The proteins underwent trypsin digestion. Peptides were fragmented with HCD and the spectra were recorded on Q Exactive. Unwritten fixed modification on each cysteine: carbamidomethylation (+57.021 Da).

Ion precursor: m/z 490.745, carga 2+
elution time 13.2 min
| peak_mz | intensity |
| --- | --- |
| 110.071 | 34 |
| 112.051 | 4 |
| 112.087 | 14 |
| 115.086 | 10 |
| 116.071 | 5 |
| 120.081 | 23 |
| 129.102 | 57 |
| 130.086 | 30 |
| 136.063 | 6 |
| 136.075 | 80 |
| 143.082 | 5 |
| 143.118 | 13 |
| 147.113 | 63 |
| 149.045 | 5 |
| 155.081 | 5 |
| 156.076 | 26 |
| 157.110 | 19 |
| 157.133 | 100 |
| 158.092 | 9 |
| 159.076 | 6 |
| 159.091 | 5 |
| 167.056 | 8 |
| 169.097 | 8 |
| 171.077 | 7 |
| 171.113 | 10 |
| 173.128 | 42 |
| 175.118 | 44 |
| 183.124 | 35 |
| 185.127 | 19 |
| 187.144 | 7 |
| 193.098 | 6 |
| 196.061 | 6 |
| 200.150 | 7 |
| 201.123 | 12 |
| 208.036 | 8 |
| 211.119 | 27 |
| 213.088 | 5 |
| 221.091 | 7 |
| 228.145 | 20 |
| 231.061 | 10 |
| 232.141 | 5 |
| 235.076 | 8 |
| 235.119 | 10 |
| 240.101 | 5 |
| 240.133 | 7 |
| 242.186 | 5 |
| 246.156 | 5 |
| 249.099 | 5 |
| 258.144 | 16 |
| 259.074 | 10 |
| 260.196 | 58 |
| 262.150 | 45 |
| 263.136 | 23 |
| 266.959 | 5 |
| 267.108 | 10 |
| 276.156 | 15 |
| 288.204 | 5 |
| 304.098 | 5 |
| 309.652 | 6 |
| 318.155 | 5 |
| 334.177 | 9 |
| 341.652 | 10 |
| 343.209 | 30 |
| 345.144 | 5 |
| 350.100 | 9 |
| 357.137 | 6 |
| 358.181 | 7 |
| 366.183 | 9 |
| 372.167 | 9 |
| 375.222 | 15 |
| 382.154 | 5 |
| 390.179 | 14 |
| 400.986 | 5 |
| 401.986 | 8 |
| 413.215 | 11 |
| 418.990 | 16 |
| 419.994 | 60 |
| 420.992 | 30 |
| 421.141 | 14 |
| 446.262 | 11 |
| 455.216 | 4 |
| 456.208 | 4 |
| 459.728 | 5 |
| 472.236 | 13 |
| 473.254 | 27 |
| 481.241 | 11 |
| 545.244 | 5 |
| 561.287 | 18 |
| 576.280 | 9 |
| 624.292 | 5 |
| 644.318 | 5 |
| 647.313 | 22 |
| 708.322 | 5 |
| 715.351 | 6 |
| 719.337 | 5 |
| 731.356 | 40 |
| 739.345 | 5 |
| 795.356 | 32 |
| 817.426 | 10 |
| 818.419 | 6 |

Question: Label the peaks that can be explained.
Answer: H immonium 110.071 | y1-H2O 129.102 | y1-NH3 130.086 | Y immonium 136.075 | y1 147.113 | a2 193.098 | b2 221.091 | y2-H2O 258.144 | y2 276.156 | b3 334.177 | y3 413.215 | y4 576.280 | y5 647.313 | y7 817.426

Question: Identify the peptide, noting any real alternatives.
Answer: {"YGIAYHEK": 0.99}